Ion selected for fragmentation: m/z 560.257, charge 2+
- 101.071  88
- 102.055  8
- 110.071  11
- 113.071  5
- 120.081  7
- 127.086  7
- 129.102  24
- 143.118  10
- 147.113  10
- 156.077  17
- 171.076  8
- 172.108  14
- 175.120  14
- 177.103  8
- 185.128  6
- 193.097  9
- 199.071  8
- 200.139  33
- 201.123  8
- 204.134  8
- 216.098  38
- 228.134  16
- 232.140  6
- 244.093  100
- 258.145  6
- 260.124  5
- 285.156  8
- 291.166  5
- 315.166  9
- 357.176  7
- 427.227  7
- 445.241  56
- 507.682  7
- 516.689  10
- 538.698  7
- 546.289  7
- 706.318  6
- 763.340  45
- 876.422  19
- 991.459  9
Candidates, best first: {"[Carbamidomethyl]-ADIGC[Carbamidomethyl]TPGSGK": "85%", "other": "15%"}
Modified residues: carbamidomethylation on the N-terminus and carbamidomethylation on C5
Molecular formula: C44H74N14O18S
Theoretical neutral mass: 1118.5026 Da
Backbone bonds with an ion: 9 of 10
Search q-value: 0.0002
From protein: Complement C3 (C3, P01024)
Fragment matches: b2 = 244.093, a1 = 101.071, y5 = 445.241, y8 = 763.340, a2 = 216.098, y1-H2O = 129.102, y9 = 876.422, y1 = 147.113, y10 = 991.459, y2 = 204.134, y6 = 546.289, b3 = 357.176, y5-H2O = 427.227, y7 = 706.318, y3 = 291.166

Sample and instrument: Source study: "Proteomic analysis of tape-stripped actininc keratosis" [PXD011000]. The sample is from Homo sapiens. Proteins were proteolysed with trypsin. These are HCD spectra acquired on Q Exactive.